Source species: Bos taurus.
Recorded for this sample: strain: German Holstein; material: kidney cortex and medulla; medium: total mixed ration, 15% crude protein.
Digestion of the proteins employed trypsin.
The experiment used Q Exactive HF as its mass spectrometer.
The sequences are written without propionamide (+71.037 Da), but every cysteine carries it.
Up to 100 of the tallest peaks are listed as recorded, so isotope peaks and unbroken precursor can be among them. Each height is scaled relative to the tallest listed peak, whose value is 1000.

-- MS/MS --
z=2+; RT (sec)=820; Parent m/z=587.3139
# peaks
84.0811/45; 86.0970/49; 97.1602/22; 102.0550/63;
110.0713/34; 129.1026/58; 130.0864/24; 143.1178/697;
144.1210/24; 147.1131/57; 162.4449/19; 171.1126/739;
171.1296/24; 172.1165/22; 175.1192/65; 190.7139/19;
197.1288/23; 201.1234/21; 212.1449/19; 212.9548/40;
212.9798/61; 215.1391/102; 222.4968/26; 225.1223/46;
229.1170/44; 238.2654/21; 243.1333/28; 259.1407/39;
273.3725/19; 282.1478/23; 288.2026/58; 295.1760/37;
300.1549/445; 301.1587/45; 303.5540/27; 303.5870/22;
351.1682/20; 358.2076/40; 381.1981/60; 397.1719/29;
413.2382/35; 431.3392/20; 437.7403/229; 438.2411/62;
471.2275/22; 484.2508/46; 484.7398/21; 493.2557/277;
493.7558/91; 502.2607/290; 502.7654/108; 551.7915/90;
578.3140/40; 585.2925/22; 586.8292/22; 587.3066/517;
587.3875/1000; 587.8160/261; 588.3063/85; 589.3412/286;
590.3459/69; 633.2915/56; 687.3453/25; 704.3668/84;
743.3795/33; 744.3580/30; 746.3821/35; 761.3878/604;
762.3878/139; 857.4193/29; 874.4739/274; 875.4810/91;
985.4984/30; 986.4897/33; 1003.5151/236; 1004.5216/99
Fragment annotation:
* 84.08 = immonium K-NH3
* 86.10 = immonium L/I
* 102.06 = immonium E
* 129.10 = y1-H2O
* 130.09 = y1-NH3
* 143.12 = a2
* 144.12 = a2 M+1
* 147.11 = y1
* 171.11 = b2
* 172.12 = b2 M+1
* 201.12 = int. VE-CO
* 215.14 = int. EL-CO
* 225.12 = int. EL-H2O
* 229.12 = int. VE
* 243.13 = int. EL
* 282.15 = b3-H2O
* 295.18 = y5²⁺
* 300.15 = b3
* 301.16 = b3 M+1
* 381.20 = y7²⁺
* 413.24 = b4
* 437.74 = y8²⁺
* 438.24 = y8²⁺ M+1
* 493.26 = y9-H2O²⁺
* 493.76 = y9-H2O²⁺ M+1
* 502.26 = y9²⁺
* 502.77 = y9²⁺ M+1
* 551.79 = y10²⁺
* 578.31 = prec-H2O²⁺
* 585.29 = b6
* 589.34 = y5
* 590.35 = y5 M+1
* 687.35 = y6-NH3
* 704.37 = y6
* 743.38 = y7-H2O
* 744.36 = y7-NH3
* 761.39 = y7
* 762.39 = y7 M+1
* 874.47 = y8
* 875.48 = y8 M+1
* 985.50 = y9-H2O
* 986.49 = y9-NH3
* 1003.52 = y9
* 1004.52 = y9 M+1
What it could be: {"AVELGN[Deamidated]GQTRK": 0.99}
Modifications: deamidation on N6
Molecular formula: C48H84N16O18
Calculated monoisotopic mass: 1172.6150 Da
Precursor error: -1.5 ppm
Protein: Fumarylacetoacetase (FAH, A5PKH3)